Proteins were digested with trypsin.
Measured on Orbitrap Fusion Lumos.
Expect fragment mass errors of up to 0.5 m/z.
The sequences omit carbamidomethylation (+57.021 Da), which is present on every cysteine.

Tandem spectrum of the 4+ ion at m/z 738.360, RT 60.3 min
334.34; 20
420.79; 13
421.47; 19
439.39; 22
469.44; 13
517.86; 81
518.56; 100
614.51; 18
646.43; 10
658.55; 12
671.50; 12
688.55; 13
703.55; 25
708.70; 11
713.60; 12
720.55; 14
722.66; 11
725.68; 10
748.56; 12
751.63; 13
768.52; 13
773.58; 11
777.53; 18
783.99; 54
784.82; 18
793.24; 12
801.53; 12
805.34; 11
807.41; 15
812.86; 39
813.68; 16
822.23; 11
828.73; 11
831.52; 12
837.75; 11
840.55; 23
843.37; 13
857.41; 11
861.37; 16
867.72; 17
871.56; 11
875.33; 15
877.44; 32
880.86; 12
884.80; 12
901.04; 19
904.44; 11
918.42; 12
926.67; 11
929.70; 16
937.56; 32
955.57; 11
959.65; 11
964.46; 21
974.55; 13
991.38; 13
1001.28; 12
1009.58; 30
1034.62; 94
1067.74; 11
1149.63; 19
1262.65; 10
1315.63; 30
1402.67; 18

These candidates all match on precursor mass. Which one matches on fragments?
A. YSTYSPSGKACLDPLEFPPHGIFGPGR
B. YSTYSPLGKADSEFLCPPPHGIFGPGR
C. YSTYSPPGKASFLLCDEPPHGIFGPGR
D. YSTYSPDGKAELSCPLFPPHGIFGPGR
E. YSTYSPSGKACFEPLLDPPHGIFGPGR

Option E, YSTYSPSGKACFEPLLDPPHGIFGPGR. Number of matched b and y ions: 18 for A, 16 for B, 13 for C, 15 for D and 21 for E.

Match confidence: 0.99
Ions assigned:
y10	1034.62
y10++	517.86
y22+++	783.99
y23+++	812.86
y9	937.56
y7 or y19+++	703.55
y8	840.55
y11	1149.63
y13++	688.55
y9++	469.44
b8	843.37
y8++	420.79
y15++	801.53
y12	1262.65
y6	646.43